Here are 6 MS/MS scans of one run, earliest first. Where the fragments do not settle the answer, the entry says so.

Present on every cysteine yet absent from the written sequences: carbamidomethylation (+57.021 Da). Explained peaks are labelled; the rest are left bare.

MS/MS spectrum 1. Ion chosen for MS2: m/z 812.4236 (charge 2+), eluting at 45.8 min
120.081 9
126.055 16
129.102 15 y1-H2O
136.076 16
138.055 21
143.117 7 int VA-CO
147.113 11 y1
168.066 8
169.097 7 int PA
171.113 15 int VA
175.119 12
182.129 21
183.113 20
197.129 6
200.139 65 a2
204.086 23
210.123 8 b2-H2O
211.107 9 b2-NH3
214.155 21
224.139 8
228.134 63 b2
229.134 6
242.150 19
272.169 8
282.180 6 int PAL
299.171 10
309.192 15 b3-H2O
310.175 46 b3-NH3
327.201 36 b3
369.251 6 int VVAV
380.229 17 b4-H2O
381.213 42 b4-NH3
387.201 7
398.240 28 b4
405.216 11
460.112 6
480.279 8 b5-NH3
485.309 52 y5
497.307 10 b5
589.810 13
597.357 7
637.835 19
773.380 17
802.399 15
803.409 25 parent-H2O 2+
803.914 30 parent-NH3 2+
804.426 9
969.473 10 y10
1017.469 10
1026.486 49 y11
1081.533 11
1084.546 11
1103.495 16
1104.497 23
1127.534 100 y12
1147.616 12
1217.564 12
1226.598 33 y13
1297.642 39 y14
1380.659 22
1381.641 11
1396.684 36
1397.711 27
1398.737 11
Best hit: QVVAVTGD(-h2o)GTNDGPALK, toss-up; QVVAVTGDGTND(-h2o)GPALK, toss-up

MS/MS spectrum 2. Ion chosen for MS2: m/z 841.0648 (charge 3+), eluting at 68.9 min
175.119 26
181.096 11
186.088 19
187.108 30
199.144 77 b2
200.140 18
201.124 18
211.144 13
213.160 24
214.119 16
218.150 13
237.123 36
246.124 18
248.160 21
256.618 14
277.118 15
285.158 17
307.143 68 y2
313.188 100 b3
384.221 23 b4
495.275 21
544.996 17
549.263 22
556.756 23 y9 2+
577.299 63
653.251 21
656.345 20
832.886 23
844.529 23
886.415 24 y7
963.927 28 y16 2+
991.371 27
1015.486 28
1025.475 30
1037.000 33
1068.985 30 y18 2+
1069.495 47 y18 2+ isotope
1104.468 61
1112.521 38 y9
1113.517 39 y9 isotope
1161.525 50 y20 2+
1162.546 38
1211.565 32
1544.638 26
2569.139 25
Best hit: VVNAPIFHVNSDDPEAVM(ox)YVCK at M+1, likely; VVNAPIFHVN(deam)SDDPEAVM(ox)YVCK, long shot

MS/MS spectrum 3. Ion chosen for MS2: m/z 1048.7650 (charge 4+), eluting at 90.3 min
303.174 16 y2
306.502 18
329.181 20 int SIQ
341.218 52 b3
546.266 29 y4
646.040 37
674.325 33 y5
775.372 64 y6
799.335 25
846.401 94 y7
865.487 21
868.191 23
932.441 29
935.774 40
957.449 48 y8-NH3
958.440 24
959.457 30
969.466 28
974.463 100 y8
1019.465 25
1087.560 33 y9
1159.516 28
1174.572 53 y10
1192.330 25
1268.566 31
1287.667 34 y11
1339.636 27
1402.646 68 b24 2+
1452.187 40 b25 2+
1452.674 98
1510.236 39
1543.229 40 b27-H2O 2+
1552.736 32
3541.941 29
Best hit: LNLFTTDEEEEHAALSRPEELSYEVISIQATQDQQR at M+2, very likely
Mods: none; Chemical formula: C179H281N49O67; Residues the ladder does not order: L1-L3, F4-E24, D33-Q34, Q35-R36

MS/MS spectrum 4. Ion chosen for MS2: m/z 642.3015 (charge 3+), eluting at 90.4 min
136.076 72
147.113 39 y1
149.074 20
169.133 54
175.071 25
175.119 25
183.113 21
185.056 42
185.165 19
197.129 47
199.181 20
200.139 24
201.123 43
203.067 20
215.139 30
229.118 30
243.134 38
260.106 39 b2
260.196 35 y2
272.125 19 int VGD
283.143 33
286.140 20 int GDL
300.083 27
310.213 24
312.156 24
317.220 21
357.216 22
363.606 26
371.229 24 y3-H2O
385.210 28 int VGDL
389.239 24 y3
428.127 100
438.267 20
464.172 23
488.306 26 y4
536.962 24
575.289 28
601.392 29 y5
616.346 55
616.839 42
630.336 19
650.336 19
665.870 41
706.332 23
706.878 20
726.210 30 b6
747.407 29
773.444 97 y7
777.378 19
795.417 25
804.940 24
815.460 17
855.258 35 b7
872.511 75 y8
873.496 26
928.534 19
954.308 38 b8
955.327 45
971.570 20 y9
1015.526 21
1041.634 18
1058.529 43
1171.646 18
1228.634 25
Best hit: MQVNAEEVVVGDLVEIK and an iron(III) ion in place of three protons (+52.911 Da), position not fixed by the fragments, very likely

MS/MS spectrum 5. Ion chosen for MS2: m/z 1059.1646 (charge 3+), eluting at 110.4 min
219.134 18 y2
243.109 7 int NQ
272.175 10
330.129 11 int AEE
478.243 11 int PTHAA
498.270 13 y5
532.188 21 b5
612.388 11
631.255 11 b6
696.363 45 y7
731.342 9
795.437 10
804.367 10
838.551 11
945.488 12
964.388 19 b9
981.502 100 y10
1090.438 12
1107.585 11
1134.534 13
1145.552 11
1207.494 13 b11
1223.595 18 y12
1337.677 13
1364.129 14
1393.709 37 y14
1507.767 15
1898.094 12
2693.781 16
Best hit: SDAEEVDFAGWLCSTIGLNQPSTPTHAASI at M+1, very likely
Mods: only the fixed ones; Chemical formula: C137H208N36O49S; Residues the ladder does not order: S1-E5, D7-A9, G10-W11, L12-I16, G17-L18, N19-Q20, P21-T23, P24-T25, H26-A28, S29-I30

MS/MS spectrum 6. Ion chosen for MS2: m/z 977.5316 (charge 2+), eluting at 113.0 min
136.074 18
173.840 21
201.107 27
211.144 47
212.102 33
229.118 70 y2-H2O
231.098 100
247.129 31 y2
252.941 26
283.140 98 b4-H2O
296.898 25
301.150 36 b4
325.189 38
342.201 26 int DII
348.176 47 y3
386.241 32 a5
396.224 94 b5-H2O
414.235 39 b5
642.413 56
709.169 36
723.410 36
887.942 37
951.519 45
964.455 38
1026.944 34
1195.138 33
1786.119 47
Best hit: AGATIPLVGQDIIDLQTEV at M+1, toss-up

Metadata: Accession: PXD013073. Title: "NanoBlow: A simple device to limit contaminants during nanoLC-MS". Sample origin: Mus musculus. The study tests a simple gas-curtain device (NanoBlow) that keeps contaminant ions out of the mass spectrometer inlet during nanoLC-MS. A mouse brain tryptic digest was injected repeatedly at two peptide loads to follow contaminant build-up and peptide identifications over many injections. Recorded for this sample: material: brain tryptic digest; dose: 100 ng peptide injected. Proteins were subjected to digestion with trypsin. Measured on Q Exactive (HCD).